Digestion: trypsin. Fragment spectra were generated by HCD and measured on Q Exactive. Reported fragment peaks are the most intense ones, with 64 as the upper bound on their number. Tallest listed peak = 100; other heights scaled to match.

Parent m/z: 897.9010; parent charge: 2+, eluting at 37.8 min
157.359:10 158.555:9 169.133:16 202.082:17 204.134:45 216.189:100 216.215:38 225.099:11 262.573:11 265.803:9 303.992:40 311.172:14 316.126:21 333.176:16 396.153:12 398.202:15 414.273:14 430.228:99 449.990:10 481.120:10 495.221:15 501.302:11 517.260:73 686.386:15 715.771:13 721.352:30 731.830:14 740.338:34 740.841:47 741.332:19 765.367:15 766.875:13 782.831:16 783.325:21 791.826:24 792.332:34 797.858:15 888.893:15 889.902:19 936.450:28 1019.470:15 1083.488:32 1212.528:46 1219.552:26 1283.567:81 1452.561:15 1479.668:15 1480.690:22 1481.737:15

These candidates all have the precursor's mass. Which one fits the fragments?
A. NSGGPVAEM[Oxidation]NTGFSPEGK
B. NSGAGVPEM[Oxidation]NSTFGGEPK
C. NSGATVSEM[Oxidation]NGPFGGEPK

Choose A, NSGGPVAEM[Oxidation]NTGFSPEGK. The matched b and y ions number 13 for A, 5 for B and 2 for C.

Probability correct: 0.99
Ion assignments: 202.08 [b2], 204.13 [y2], 311.17 [GGPV internal], 316.13 [b4], 333.18 [y3], 396.15 [b5-NH3], 430.23 [y4], 495.22 [b6-NH3], 517.26 [y5], 721.35 [y7], 731.83 [y14-NH3 2+], 740.34 [y14 2+], 740.84 [y14 2+ iso1], 888.89 [precursor-H2O 2+], 936.45 [y9], 1083.49 [y10], 1212.53 [y11], 1219.55 [y12-CH4SO], 1283.57 [y12], 1479.67 [y14]